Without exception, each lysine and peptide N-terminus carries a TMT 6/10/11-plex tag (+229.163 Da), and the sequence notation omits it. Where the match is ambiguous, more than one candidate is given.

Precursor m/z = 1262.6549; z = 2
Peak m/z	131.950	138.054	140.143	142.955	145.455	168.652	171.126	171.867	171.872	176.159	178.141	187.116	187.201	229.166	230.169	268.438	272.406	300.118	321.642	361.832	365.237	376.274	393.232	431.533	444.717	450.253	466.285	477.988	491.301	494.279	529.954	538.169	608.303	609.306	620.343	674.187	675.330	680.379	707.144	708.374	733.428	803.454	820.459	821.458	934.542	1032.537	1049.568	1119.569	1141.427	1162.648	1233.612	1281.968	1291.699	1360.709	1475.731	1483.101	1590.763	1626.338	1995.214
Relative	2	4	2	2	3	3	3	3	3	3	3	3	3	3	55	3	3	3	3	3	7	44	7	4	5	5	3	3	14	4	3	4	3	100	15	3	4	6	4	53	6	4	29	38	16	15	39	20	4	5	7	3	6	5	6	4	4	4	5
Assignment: YTDVIIDIENSPDSLEDK (0.99)
Molecular formula: C105[13C]8H180N22[15N]2O40
Calculated monoisotopic mass: 2523.2998 Da
Precursor mass error: -1.8 ppm
Intensity explained: 82%
Bond coverage: 16 of 17
Protein match: Muscle-specific protein 300 kDa (Msp300, M9MRD1)
Location: 7365-7382
Precursor neutral mass: 2523.295 Da
Peak annotations:
* 376.274 = y1 +K
* 491.301 = y2 +D
* 620.343 = y3 +E
* 733.428 = y4 +L
* 820.459 = y5 +S
* 1032.537 = y7 +PD
* 1119.569 = y8 +S
* 1233.612 = y9 +N
* 1475.731 = y11 +IE
* 1590.763 = y12 +D
* 393.232 = b1 +Y
* 494.279 = b2 +T
* 609.306 = b3 +D
* 708.374 = b4 +V
* 821.458 = b5 +I
* 934.542 = b6 +I
* 1049.568 = b7 +D
* 1162.648 = b8 +I
* 1291.699 = b9 +E
* 608.303 = y9-H2O²⁺
* 803.454 = b5-H2O
* 365.237 = a1
* 466.285 = a2
* 680.379 = a4
* 300.118 = int(SPD)
* 230.169 = cleaved tag

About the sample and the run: The material is from Drosophila melanogaster. Conditions of this sample: run type: fraction series; strain: w1118; material: thorax (skeletal muscle), male; mixed conditions: age 1 week and 8 weeks; fraction: 4. Proteins were digested with trypsin. Acquired on Orbitrap Fusion with HCD.